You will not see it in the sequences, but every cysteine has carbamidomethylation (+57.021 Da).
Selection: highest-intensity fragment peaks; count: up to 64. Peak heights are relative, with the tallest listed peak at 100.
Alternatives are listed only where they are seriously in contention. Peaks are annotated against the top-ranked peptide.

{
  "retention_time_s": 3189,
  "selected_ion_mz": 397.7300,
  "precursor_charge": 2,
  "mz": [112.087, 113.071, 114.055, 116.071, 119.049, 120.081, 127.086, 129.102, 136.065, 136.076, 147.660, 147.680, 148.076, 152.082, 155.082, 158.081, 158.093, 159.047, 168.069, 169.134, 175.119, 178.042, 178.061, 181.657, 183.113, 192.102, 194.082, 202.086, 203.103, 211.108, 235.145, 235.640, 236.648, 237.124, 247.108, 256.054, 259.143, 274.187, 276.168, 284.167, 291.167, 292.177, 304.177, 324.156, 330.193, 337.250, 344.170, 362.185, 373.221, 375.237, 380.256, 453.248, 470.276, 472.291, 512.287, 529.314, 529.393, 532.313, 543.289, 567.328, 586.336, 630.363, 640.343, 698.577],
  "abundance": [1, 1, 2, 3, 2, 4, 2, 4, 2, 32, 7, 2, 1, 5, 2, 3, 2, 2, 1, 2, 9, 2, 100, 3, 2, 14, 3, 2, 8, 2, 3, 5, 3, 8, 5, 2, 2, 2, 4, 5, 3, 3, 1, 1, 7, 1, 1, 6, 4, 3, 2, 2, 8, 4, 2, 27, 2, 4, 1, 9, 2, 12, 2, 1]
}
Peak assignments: 175.119 -> y1 +R, 276.168 -> y2 +T, 373.221 -> y3 +P, 470.276 -> y4 +P, 235.640 -> y4 2+, 567.328 -> y5 +P, 284.167 -> y5 2+, 158.093 -> y1-NH3, 259.143 -> y2-NH3, 453.248 -> y4-NH3, 211.108 -> b2-NH3, 112.087 -> R-NH3 immonium
Peptide call: LNPPPTR
Conf.: probable
Alternatives: none in contention
Formula: C35H59N11O10
Mass error: +1.0 ppm
Matched intensity: 14%
Bond coverage: 5 of 6
Protein match: Possible oxidoreductase (Rv0044c, P71701)
Order not shown by the fragments: L1-N2
Probable co-eluting peptide: YTGPVTR/2 at m/z 397.21, with 375.237 -> y3, 472.291 -> y4, 529.314 -> y5, 630.363 -> y6

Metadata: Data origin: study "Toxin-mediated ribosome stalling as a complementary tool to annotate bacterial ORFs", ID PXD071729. Organism of origin: Mycobacterium tuberculosis H37Rv. Peptides were generated by digestion with trypsin. Instrument for these spectra: Orbitrap Eclipse.